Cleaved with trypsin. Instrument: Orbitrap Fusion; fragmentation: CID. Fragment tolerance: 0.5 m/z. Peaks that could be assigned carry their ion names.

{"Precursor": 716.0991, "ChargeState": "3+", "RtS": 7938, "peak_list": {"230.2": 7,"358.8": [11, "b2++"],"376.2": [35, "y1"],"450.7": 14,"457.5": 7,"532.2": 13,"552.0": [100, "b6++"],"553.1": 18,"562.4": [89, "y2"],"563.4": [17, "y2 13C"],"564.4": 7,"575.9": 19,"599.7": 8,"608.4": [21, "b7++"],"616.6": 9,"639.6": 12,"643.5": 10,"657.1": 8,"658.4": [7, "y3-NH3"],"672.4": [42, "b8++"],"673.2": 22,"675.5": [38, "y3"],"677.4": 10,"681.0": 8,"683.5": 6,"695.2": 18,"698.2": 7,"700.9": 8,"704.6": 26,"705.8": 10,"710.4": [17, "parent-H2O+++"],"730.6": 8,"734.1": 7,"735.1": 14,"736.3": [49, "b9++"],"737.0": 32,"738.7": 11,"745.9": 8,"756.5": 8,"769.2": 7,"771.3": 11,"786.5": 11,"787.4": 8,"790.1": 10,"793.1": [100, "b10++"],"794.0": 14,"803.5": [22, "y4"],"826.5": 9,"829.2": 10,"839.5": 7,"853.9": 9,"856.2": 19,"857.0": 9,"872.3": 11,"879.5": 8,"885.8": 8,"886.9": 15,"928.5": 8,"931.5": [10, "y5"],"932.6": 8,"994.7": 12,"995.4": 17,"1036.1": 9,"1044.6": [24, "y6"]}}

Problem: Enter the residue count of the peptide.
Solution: Number of residues: 12.

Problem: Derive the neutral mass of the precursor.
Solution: (m/z − 1.00728) × 3 = 2145.275 Da.

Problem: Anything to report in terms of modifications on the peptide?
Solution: Yes, namely a TMT 6/10/11-plex tag on the N-terminus, a TMT 6/10/11-plex tag on K1 and a TMT 6/10/11-plex tag on K12.

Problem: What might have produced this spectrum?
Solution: (tmt)-K(tmt)EAISDLQQLWK(tmt) [very high, 99%]

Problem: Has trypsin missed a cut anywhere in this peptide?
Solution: Number missed: 1, directly after K1.

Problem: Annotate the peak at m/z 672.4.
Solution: You are looking at b8++ at m/z 672.4, which corresponds to the first 8 residues (KEAISDLQ), charge 2+.

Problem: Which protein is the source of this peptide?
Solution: Signal recognition particle subunit SRP72 (SRP72, O76094), residues 464 to 475.

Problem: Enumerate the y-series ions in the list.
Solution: y1, y2, y3, y4, y5 and y6.